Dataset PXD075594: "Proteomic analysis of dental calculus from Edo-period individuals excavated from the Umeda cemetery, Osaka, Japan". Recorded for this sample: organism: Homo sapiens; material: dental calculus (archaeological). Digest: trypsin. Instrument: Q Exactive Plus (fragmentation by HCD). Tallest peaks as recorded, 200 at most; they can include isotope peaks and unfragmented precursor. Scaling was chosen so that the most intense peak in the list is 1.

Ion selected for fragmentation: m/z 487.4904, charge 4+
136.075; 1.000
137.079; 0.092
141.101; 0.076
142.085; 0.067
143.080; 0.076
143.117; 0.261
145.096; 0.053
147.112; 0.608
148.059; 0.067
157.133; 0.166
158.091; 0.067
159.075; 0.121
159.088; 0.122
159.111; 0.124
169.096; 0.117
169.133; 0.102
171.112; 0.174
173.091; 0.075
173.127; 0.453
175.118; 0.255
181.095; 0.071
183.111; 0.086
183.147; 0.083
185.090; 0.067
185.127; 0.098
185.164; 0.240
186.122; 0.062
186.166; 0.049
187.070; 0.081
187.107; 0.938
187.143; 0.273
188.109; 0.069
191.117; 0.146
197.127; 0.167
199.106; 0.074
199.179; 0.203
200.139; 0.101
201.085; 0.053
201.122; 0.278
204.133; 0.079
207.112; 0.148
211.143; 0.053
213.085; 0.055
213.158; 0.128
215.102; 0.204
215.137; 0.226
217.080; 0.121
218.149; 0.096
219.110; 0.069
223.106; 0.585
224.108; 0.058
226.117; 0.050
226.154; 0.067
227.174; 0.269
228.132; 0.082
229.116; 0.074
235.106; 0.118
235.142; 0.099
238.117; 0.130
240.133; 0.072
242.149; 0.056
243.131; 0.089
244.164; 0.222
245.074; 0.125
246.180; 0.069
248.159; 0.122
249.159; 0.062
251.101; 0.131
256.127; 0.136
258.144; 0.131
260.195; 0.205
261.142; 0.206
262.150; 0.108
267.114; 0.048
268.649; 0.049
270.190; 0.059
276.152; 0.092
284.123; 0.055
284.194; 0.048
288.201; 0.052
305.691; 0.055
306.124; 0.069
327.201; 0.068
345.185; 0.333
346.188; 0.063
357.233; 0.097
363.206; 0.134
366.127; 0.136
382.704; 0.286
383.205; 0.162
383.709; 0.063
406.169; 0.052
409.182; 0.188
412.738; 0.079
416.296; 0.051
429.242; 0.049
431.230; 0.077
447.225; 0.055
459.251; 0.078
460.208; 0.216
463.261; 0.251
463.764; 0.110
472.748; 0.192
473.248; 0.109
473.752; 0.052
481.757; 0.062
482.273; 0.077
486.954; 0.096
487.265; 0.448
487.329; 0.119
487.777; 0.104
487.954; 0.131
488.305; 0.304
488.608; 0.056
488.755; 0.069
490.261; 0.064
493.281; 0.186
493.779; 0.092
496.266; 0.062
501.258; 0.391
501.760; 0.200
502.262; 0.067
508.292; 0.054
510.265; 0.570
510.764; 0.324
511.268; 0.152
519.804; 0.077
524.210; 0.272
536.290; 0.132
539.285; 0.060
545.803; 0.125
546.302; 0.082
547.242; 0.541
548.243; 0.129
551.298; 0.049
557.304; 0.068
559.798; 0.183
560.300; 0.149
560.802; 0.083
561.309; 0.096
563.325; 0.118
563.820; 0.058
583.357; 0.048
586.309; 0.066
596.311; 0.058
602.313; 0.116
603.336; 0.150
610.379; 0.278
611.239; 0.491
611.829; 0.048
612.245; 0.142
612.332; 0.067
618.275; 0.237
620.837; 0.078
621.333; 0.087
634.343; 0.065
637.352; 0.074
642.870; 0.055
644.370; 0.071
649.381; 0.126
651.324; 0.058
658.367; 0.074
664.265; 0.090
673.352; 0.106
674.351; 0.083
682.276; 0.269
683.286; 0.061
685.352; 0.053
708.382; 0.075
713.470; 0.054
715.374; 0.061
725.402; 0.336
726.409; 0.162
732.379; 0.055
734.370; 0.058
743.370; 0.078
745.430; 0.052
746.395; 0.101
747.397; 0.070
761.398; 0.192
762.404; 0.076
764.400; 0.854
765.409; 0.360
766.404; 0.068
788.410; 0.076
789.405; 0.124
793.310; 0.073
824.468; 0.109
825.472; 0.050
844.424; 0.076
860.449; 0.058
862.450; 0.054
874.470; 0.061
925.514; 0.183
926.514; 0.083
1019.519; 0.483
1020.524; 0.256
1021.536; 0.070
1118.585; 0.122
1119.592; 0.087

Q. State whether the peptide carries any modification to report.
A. Yes, the peptide bears oxidation on M15.

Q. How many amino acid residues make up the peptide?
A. 17 amino acid residues.

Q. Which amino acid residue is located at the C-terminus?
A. Arginine, symbol R.

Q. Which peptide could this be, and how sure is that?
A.
1. LRHEIDPTGVFASDM(ox)SR | secure

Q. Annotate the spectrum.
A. 764.400 is b(6) | 510.265 is b(9)++ | 547.242 is y(5)-CH4SO | 611.239 is y(5) | 1019.519 is b(9) | 501.258 is b(9)-H2O++ | 765.409 is b(6) iso1 | 345.185 is y(3)-CH4SO | 510.764 is b(9)++ iso1 | 382.704 is b(6)++ | 524.210 is y(4) | 682.276 is y(6) | 1020.524 is b(9) iso1 | 175.118 is y(1) | 460.208 is y(4)-CH4SO | 501.760 is b(9)-H2O++ iso1 | 472.748 is b(8)-H2O++ | 409.182 is y(3) | 559.798 is b(10)++ | 383.205 is b(6)++ iso1 | 511.268 is b(9)++ iso2 | 560.300 is b(10)++ iso1 | 612.245 is y(5) iso1 | 256.127 is int PTG | 536.290 is b(4) | 258.144 is int TGV | 238.117 is int PTG-H2O | 548.243 is y(5)-CH4SO iso1 | 649.381 is b(5) | 1118.585 is b(10) | 473.248 is b(8)-H2O++ iso1 | 262.150 is y(2) | 746.395 is b(6)-H2O | 561.309 is b(10)++ iso3 | 664.265 is y(6)-H2O | 1119.592 is b(10) iso1 | 560.802 is b(10)++ iso2 | 431.230 is b(7)++ | 844.424 is b(7)-NH3 | 240.133 is int TGV-H2O | 747.397 is b(6)-H2O iso1 | 1021.536 is b(9) iso2 | 306.124 is y(5)++ | 502.262 is int PTGVF | 158.091 is y(1)-NH3 | 383.709 is b(6)++ iso2 | 346.188 is y(3)-CH4SO iso1 | 481.757 is b(8)++ | 683.286 is y(6) iso1 | 270.190 is b(2) | 508.292 is a(4) | 473.752 is b(8)-H2O++ iso2 | 406.169 is y(7)-H2O++ | 268.649 is b(4)++

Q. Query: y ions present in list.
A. y1, y2, y3, y4, y5 and y6.